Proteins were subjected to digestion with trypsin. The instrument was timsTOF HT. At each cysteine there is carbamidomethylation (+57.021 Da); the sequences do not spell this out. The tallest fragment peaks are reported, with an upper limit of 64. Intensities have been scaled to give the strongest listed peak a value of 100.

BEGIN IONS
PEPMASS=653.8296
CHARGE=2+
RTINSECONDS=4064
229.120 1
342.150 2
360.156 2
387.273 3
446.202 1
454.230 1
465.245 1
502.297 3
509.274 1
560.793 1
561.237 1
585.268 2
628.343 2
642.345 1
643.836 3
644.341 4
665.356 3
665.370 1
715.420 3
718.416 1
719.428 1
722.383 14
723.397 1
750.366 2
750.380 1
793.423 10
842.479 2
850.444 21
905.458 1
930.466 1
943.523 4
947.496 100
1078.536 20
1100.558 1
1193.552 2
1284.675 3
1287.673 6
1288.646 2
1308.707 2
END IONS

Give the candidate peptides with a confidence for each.
#1 LDMPGAGYDVLR	very high, 99%

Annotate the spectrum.
947.496 [y9+], 850.444 [y8+], 1078.536 [y10+], 722.383 [y6+], 793.423 [y7+], 387.273 [y3+], 665.356 [y5+], 502.297 [y4+], 342.150 [b3-H2O+], 360.156 [b3+], 1193.552 [y11+], 585.268 [b6+], 229.120 [b2+], 465.245 [y9-H2O++], 446.202 [internal PGAGY], 930.466 [y9-NH3+]

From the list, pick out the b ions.
b2, b3 and b6.

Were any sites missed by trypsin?
No missed cleavages.

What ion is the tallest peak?
The peak at m/z 947.496 is assigned to y9+, which represents the last 9 residues (PGAGYDVLR), charge 1+.

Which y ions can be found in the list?
y3, y4, y5, y6, y7, y8, y9, y10 and y11.